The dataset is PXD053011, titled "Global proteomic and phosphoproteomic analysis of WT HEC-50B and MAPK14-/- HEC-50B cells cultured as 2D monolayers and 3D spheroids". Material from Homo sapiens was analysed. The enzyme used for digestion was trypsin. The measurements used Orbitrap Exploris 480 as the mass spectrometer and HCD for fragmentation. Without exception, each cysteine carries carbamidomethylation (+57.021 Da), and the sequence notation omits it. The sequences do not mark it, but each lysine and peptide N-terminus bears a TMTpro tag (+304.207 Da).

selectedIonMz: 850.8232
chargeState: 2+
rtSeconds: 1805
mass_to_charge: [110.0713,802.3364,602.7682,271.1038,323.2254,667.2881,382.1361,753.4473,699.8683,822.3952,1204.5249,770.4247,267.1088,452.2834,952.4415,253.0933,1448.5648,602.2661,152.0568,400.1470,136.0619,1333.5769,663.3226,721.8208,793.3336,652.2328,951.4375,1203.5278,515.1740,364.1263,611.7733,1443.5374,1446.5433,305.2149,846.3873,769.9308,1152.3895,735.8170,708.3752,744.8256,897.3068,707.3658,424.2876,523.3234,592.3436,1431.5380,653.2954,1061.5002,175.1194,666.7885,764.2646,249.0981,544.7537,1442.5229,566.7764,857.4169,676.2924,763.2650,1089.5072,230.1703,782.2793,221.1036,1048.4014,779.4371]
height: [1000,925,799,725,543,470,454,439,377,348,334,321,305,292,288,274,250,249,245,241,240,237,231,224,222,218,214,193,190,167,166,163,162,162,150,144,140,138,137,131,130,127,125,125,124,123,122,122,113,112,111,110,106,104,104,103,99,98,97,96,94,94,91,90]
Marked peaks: {"immonium H": 110.0713, "y2-H2O": 253.0933, "y2": 271.1038, "whole tag": 305.2149, "y3-H2O": 382.1361, "y3": 400.1470, "a1": 424.2876, "b1": 452.2834, "y4": 515.1740, "b2": 523.3234, "b7-H3PO4^2": 544.7537, "b3-H3PO4": 592.3436, "b8-H3PO4^2": 602.2661, "y5": 652.2328, "b9-H3PO4^2": 666.7885, "b4-H3PO4": 707.3658, "y6-H2O": 763.2650, "b5-H3PO4": 822.3952, "b6-H3PO4": 951.4375, "b8-H3PO4": 1203.5278}
Sequences that fit:
1. FAS(ph)DDEHDEHD, 0.99
Elemental formula: C61[13C]7H95N16[15N]2O31P
Calculated monoisotopic mass: 1699.6324 Da
Share of listed intensity explained: 36%
Organism: Homo sapiens
Precursor neutral mass: 1699.632 Da
Residues whose order the peaks leave open: S3-E6, H10-D11